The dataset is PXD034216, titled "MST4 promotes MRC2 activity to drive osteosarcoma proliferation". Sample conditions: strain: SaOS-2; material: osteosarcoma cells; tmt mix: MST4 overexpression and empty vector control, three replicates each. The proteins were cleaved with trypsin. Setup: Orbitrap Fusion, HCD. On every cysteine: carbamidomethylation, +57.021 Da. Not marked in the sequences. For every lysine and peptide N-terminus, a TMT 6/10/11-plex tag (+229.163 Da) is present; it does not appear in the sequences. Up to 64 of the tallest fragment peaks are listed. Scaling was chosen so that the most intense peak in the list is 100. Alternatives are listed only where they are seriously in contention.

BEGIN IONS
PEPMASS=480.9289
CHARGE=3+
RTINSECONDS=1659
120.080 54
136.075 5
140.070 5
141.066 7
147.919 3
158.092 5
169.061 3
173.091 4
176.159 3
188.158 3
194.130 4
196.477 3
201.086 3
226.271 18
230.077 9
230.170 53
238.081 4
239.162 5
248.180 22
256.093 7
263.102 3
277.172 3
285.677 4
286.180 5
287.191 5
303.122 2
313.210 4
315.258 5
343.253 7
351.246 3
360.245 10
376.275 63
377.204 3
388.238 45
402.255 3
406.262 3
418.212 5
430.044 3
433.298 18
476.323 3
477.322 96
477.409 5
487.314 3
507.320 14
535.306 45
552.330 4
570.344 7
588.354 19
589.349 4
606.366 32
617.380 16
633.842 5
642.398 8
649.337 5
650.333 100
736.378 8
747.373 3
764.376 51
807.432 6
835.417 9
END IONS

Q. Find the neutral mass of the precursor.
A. In daltons, 1439.765, from (m/z − 1.00728) × 3.

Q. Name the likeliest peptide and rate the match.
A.
#1 GTFDNAETK, secure, 99%

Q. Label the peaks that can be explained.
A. 120.080: imm F, 173.091: internal AE-CO, 201.086: internal AE, 230.077: internal DN, 230.170: cleaved tag, 239.162: y2^2+, 263.102: internal FD, 287.191: b1, 360.245: a2, 376.275: y1, 388.238: b2, 477.322: y2, 535.306: b3, 588.354: y3-H2O, 606.366: y3, 650.333: b4, 736.378: a5, 764.376: b5, 835.417: b6

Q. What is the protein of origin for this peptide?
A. Cytoplasmic dynein 1 heavy chain 1 (DYNC1H1, Q14204), residues 1091 to 1099.

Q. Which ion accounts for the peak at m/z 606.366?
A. mz=606.366; ion=y3; description=the last 3 residues (ETK), charge 1+

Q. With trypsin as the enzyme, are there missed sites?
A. No missed cleavages.